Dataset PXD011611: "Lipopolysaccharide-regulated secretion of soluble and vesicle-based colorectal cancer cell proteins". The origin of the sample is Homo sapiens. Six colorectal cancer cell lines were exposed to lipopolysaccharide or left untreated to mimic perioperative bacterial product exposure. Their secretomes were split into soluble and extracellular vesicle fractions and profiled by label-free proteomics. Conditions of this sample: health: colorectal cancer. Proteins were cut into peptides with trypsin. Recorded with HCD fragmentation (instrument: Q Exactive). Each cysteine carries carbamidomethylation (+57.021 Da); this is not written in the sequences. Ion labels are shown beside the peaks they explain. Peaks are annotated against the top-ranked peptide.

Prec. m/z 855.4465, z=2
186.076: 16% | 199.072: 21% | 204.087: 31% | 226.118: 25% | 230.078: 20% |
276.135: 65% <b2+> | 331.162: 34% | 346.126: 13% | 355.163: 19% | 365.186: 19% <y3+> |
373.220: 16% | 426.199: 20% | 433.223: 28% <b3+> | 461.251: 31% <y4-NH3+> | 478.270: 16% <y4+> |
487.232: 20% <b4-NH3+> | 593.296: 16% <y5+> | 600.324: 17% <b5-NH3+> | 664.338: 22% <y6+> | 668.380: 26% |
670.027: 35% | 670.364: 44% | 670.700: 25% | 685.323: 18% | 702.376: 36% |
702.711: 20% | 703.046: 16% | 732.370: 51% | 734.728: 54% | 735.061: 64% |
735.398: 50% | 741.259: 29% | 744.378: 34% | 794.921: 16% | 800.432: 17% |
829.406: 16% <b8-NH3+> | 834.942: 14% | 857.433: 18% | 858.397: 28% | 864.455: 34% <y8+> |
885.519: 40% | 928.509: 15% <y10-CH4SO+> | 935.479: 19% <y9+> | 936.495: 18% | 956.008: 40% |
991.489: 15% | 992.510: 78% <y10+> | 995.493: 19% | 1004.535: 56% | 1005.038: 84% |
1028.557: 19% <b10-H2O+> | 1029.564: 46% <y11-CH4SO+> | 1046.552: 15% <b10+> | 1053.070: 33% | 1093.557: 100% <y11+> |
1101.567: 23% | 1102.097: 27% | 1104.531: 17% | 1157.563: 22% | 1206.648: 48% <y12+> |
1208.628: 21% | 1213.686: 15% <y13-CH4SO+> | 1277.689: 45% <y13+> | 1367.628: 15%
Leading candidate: FQR(cit)AITGASLADIM(ox)AK - strong
Share of listed intensity explained: 36% | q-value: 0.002 | Source protein: Large ribosomal subunit protein eL24 (RPL24, P83731) | Residues the ladder does not order: F1-Q2, S9-L10, M14-K16